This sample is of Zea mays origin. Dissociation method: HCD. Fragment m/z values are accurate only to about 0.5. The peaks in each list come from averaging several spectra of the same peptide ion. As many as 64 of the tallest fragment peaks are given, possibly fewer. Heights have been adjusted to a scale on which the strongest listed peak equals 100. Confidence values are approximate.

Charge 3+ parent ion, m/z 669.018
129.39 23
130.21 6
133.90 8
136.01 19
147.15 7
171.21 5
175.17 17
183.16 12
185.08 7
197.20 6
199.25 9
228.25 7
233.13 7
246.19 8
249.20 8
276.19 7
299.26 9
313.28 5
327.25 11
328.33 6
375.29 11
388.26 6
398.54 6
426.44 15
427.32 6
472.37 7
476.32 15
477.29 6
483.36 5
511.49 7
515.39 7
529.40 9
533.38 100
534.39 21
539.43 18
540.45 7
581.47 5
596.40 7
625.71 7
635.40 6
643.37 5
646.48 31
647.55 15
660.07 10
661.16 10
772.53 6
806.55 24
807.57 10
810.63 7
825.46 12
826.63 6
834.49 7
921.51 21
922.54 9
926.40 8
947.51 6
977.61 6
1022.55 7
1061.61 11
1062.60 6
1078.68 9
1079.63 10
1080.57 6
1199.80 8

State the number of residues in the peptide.
Number of residues: 20.

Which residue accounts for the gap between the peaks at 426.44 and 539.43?
The spacing comes out at 112.99. That corresponds to leucine or isoleucine (L/I), residue mass 113.08.

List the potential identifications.
KVVVIGGGDTGTDC[+57.0215]IGTSIR, 99%

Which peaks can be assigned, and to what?
- y1, 175.17
- b2, 228.25
- a3, 299.26
- b3, 327.25
- y3, 375.29
- b4, 426.44
- b4 isotope, 427.32
- y4, 476.32
- y4 isotope, 477.29
- b11-H2O++, 483.36
- a5, 511.49
- y5-H2O, 515.39
- y5, 533.38
- y5 isotope, 534.39
- b5, 539.43
- b6, 596.40
- b7-H2O, 635.40
- y6, 646.48
- y6 isotope, 647.55
- y7, 806.55
- b9, 825.46
- b9 isotope, 826.63
- y8, 921.51
- y8 isotope, 922.54
- y9, 1022.55
- y10, 1079.63
- y10 isotope, 1080.57
- b13, 1199.80

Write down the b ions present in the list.
b2, b3, b4, b5, b6, b9 and b13.

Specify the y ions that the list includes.
y1, y3, y4, y5, y6, y7, y8, y9 and y10.

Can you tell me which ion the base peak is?
The ion observed at m/z 533.38 is y5. It represents the last 5 residues (GTSIR), charge 1+.